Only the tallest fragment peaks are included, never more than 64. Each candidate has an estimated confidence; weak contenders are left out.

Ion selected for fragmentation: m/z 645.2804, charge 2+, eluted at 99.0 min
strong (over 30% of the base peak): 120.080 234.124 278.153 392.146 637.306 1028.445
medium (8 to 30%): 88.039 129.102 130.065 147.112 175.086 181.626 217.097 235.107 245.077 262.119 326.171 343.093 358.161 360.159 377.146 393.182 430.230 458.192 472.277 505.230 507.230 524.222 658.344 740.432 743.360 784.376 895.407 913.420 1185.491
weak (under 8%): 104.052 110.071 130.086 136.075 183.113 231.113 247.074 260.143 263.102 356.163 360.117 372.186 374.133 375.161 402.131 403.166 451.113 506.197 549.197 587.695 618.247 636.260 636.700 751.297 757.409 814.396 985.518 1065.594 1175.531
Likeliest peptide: NFDEFLMDMK [0.99]
Modified residues: none | Chemical formula: C57H84N12O18S2 | Precursor mass error: -0.4 ppm | Explained intensity: 67% | Bond coverage: 8 of 9 | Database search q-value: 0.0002 | Protein: Uncharacterized protein (At2g23390, A0A178W2B7)
Annotation: 147.112 = y1+ +K; 278.153 = y2+ +M; 393.182 = y3+ +D; 524.222 = y4+ +M; 637.306 = y5+ +L; 784.376 = y6+ +F; 913.420 = y7+ +E; 1028.445 = y8+ +D; 262.119 = b2+ +NF; 377.146 = b3+ +D; 129.102 = y1-H2O+; 130.086 = y1-NH3+; 260.143 = y2-H2O+; 895.407 = y7-H2O+; 360.117 = b3-NH3+; 234.124 = a2+; 235.107 = int(FD-CO); 245.077 = int(DE); 247.074 = int(MD); 263.102 = int(FD); 360.159 = int(LMD); 374.133 = int(FDE-H2O); 392.146 = int(FDE); 505.230 = int(DEFL); 507.230 = int(FLMD); 88.039 = Imm-D; 104.052 = Imm-M; 120.080 = Imm-F

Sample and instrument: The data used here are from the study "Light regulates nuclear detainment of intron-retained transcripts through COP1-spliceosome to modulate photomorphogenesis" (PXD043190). Origin (species): Arabidopsis thaliana. Sample conditions: genotype: DCS3 overexpression (HA tag); treatment: immunoprecipitation bait DCS3 (HA tag). The peptides come from proteins digested with trypsin. Spectra were acquired by HCD fragmentation; the instrument was Orbitrap Fusion.